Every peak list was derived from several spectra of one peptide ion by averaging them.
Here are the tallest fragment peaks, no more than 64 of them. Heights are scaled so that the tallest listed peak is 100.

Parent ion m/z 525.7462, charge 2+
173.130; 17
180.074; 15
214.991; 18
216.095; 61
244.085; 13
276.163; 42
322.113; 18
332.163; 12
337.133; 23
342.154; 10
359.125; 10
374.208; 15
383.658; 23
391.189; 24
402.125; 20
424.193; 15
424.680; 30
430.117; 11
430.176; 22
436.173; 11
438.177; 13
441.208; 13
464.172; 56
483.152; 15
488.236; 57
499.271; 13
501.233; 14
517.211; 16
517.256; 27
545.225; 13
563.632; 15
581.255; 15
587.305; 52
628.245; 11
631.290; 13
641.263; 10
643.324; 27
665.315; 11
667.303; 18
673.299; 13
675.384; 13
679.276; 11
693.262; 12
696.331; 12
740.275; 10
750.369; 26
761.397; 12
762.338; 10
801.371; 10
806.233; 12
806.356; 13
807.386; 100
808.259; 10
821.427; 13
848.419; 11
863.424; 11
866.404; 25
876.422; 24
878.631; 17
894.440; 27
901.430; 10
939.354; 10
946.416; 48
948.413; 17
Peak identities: 276.163 = y2 +TR, 391.189 = y3 +D, 488.236 = y4 +P, 587.305 = y5 +V, 750.369 = y6 +Y, 807.386 = y7 +G, 244.085 = b2 +NE, 464.172 = b4 +GY, 545.225 = b5-H2O, 216.095 = a2, 436.173 = a4
Rank 1: NEGYVPDTR 99%
Mods: none
Theoretical neutral mass: 1049.4778 Da
Explained intensity: 35%
Cleavages seen: 6 of 8
Order not fixed by the main ion series: N1-E2, T8-R9

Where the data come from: Sampled organism(s): Zea mays. The peptide ions were fragmented by CID.